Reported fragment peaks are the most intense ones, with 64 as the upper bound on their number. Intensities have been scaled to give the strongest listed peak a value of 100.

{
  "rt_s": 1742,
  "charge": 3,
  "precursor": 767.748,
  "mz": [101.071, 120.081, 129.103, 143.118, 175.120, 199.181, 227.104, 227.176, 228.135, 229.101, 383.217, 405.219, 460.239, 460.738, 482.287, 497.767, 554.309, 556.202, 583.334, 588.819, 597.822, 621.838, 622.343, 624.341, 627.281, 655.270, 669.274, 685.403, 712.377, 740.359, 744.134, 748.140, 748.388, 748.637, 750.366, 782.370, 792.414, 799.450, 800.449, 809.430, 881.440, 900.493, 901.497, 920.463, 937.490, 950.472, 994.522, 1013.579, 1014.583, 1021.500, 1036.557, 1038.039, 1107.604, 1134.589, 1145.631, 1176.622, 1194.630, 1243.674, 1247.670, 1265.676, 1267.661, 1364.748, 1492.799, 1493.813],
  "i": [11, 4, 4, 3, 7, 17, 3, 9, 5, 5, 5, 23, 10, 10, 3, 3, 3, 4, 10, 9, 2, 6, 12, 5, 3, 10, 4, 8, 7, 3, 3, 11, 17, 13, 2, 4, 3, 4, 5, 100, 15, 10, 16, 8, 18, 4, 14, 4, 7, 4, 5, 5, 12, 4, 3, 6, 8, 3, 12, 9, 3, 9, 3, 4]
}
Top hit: IITDSDHVILSAVQPETVAHR (99%)
Molecular formula: C100H165N29O33
Share of listed intensity explained: 68%
Peptide ends: one end was not made by the enzyme
Order not shown by the fragments: T3-H7, A19-H20
Interpreted peaks: 175.120 -> y1, 383.217 -> y3, 482.287 -> y4, 583.334 -> y5, 712.377 -> y6, 809.430 -> y7, 405.219 -> y7^2+, 937.490 -> y8, 1036.557 -> y9, 1038.039 -> y19^2+, 227.176 -> b2, 782.370 -> b7, 881.440 -> b8, 994.522 -> b9, 497.767 -> b9^2+, 1107.604 -> b10, 554.309 -> b10^2+, 1194.630 -> b11, 597.822 -> b11^2+, 1265.676 -> b12, 1364.748 -> b13, 1492.799 -> b14, 792.414 -> y7-NH3, 920.463 -> y8-NH3, 460.239 -> y8-H2O^2+, 460.738 -> y8-NH3^2+, 1176.622 -> b11-H2O, 588.819 -> b11-H2O^2+, 1247.670 -> b12-H2O, 624.341 -> b12-H2O^2+, 199.181 -> a2, 227.104 -> internal-PE, 228.135 -> internal-VQ, 101.071 -> imm(Q), 1493.813 -> b14 13C

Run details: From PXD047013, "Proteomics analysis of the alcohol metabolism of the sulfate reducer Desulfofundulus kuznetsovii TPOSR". The material is from Desulfofundulus sp. TPOSR. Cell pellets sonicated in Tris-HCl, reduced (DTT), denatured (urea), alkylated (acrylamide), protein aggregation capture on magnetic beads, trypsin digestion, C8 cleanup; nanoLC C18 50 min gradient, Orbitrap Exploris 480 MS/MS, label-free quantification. The sample: strain: TPOSR (DSM 110707); genome: GCF_011393055.1; material: cells; treatment: lactate (20 mM) as electron donor; time: mid-exponential phase. The sample was digested using trypsin. For these measurements the instrument was Orbitrap Exploris 480 and fragmentation was done by HCD.